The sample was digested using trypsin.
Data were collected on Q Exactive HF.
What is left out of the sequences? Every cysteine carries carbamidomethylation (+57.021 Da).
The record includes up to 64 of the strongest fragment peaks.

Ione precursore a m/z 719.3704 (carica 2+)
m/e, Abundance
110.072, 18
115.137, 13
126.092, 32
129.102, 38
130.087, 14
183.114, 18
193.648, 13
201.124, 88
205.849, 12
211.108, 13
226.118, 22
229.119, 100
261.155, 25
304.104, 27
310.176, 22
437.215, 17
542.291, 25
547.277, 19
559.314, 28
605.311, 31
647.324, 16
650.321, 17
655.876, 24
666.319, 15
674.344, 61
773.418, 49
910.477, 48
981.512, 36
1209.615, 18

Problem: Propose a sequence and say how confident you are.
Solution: EVVEAHVDQK[Acetyl]NK
Assignment confidence: 0.99

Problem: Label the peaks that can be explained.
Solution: 229.119 -> b2; 201.124 -> a2; 674.344 -> y5; 773.418 -> y6; 910.477 -> y7; 129.102 -> y1-H2O; 981.512 -> y8; 126.092 -> imm K(ac)-NH3; 605.311 -> y10^2; 559.314 -> y4; 261.155 -> y2; 542.291 -> y4-NH3; 310.176 -> b3-H2O; 547.277 -> y9-NH3^2; 110.072 -> imm H; 1209.615 -> y10; 437.215 -> internal VEAH; 647.324 -> b6-H2O; 130.087 -> y1-NH3; 211.108 -> b2-H2O

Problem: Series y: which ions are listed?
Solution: y2, y4, y5, y6, y7, y8 and y10.

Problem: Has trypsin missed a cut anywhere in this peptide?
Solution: None.

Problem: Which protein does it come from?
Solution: Glutamine amidotransferase-like class 1 domain-containing protein 3, mitochondrial (GATD3, P0DPI2), residues 224 to 235.